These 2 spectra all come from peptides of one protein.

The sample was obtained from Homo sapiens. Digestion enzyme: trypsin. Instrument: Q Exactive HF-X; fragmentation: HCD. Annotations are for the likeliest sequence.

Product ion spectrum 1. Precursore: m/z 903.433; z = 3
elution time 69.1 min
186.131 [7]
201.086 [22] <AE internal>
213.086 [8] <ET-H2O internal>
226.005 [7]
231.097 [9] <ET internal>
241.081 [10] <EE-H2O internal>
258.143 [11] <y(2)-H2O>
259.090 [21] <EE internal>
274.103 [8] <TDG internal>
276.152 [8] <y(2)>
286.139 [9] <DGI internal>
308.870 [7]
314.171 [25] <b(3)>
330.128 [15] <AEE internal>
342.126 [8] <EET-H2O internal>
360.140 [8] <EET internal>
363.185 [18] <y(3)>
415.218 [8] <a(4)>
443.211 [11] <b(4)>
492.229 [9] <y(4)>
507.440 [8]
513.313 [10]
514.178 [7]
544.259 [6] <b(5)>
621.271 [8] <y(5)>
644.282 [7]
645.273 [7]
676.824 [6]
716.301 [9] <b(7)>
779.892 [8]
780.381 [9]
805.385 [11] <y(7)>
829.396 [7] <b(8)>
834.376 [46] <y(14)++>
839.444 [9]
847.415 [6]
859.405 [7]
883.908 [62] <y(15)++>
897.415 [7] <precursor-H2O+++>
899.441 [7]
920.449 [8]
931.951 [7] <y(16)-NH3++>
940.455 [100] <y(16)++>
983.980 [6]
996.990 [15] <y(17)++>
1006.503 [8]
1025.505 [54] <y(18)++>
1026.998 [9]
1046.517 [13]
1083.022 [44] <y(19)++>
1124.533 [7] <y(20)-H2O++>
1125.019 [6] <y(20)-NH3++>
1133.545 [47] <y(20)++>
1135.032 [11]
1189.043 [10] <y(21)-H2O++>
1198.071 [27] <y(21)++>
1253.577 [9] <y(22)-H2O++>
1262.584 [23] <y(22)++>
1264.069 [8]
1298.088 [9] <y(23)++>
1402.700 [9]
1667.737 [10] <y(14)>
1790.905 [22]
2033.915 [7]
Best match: LAEETDGIIVSNDQFRDLAEESEK, firm

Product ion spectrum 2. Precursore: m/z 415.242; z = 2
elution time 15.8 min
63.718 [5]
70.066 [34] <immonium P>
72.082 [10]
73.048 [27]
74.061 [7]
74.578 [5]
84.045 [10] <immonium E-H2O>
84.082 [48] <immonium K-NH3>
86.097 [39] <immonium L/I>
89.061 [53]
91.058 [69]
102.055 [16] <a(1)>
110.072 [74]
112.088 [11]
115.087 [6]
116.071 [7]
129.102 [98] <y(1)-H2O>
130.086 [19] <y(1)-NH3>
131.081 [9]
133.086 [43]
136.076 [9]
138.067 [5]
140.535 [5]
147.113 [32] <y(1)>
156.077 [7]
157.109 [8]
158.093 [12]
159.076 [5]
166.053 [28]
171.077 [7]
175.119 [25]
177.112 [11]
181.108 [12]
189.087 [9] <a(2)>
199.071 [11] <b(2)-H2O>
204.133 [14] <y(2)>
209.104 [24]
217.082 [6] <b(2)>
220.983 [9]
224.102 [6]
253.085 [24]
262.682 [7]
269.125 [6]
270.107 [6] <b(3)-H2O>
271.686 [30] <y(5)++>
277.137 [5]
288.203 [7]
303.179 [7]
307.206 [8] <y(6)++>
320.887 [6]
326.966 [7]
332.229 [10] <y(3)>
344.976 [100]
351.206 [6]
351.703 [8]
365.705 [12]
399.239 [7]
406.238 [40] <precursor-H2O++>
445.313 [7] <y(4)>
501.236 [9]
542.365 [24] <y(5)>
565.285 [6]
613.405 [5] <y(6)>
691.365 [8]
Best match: ESAPLKGK, firm

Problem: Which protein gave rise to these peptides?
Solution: Protein KHNYN (KHNYN, O15037).

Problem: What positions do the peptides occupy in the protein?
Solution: ESAPLKGK (298-305), LAEETDGIIVSNDQFRDLAEESEK (531-554).

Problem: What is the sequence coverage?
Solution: 32 of 678 residues covered (5%).